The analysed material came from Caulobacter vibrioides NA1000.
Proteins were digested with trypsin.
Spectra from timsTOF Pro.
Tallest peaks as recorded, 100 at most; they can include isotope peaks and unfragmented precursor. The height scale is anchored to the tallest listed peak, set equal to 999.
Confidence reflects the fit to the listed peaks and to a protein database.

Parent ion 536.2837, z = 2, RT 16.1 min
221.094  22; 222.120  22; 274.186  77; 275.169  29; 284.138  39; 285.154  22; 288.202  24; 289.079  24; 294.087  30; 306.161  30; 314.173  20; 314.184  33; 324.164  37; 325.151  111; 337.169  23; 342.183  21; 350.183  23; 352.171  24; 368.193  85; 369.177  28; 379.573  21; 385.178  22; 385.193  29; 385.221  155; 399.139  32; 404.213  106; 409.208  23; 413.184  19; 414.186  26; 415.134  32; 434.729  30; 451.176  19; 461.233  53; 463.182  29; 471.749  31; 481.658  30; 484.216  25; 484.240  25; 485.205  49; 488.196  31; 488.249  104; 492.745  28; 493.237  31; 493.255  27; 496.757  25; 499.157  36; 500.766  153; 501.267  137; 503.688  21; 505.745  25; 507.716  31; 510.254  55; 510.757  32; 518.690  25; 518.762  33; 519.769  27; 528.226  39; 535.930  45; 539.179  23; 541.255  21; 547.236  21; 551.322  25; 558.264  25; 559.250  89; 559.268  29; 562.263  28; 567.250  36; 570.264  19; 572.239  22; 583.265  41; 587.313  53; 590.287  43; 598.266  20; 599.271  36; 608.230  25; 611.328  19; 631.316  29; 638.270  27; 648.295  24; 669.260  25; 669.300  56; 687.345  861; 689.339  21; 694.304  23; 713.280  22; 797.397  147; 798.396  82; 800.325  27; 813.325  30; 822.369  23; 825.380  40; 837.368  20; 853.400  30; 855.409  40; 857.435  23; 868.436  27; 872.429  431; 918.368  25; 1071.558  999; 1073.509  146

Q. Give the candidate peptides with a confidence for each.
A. AKGQPWEAGK
Estimated probability: 99%

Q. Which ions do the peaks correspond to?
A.
  275.169 y3+
  314.184 internal-KGQ
  368.193 b4-NH3+
  385.221 b4+
  404.213 y4+
  413.184 internal-PWE
  434.729 b8++
  500.766 y9++
  501.267 y9++ M+1
  590.287 y5+
  687.345 y6+
  797.397 b7+
  798.396 b7+ M+1
  855.409 y8-NH3+
  868.436 b8+
  872.429 y8+
  1071.558 parent+

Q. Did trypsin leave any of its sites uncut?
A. The enzyme failed to cut after K2, giving a count of 1.

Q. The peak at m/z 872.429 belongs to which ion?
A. The peak at m/z 872.429 is y8+: the last 8 residues (GQPWEAGK), charge 1+.

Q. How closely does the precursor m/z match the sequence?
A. The error is +1.8 ppm, given a calculated m/z of 536.2827.